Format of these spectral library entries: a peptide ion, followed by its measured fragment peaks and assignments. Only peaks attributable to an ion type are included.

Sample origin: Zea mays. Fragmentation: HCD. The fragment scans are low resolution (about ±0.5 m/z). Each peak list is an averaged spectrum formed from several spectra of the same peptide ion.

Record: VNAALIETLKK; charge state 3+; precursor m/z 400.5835
(143.1,1.00) (b3++)
(147.1,0.52) (y1)
(186.1,0.82) (a2)
(197.1,0.35) (b2-NH3)
(214.2,0.47) (b2)
(257.2,0.81) (a3 or y2-H2O)
(268.1,0.13) (b3-NH3)
(275.3,0.66) (y2)
(285.2,0.54) (b3)
(339.2,0.18) (b4-NH3)
(356.3,0.24) (b4)
(388.3,0.19) (y3)
(489.4,0.64) (y4)
(490.4,0.14) (y4 13C)
(618.5,0.99) (y5)
(619.5,0.21) (y5 13C)
(713.5,0.14) (y6-H2O)
(731.6,0.97) (y6)
(732.6,0.20) (y6 13C)
(844.6,0.42) (y7)
(845.6,0.12) (y7 13C)
(915.6,0.25) (y8)
Probability correct: 99%

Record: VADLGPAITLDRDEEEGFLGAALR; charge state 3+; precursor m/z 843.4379
(143.1,0.07) (a2)
(171.2,0.09) (b2)
(175.2,0.04) (y1)
(286.2,0.32) (b3)
(428.4,0.03) (a5)
(456.3,0.03) (b5)
(487.4,0.07) (y5)
(600.5,0.05) (y6)
(601.5,0.02) (y6 13C)
(732.2,0.16) (y13++)
(747.6,0.02) (y7)
(804.6,0.07) (y8)
(805.6,0.03) (y8 13C)
(846.3,0.06) (y15++)
(896.8,0.31) (y16++)
(953.3,0.17) (y17++)
(988.9,0.10) (y18++)
(1037.4,0.89) (y19++)
(1062.7,0.03) (y10)
(1065.9,1.00) (y20++)
(1122.4,0.22) (y21++)
(1179.9,0.29) (y22++)
(1191.7,0.03) (y11)
(1192.7,0.02) (y11 13C)
(1215.5,0.11) (y23++)
(1306.7,0.02) (y12)
Probability correct: 99%

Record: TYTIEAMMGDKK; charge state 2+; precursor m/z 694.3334
(265.1,0.48) (b2)
(348.2,0.40) (b3-H2O)
(366.1,0.31) (b3)
(390.2,0.10) (y3)
(461.3,0.11) (b4-H2O)
(590.4,0.08) (b5-H2O)
(685.5,0.15) (precursor-H2O++)
(709.5,0.24) (y6)
(780.4,0.61) (y7)
(891.5,0.22) (y8-H2O)
(892.5,0.08) (y8-H2O 13C)
(909.5,1.00) (y8)
(910.6,0.27) (y8 13C)
(1022.6,0.57) (y9)
(1123.7,0.87) (y10)
(1124.6,0.35) (y10 13C)
Probability correct: 99%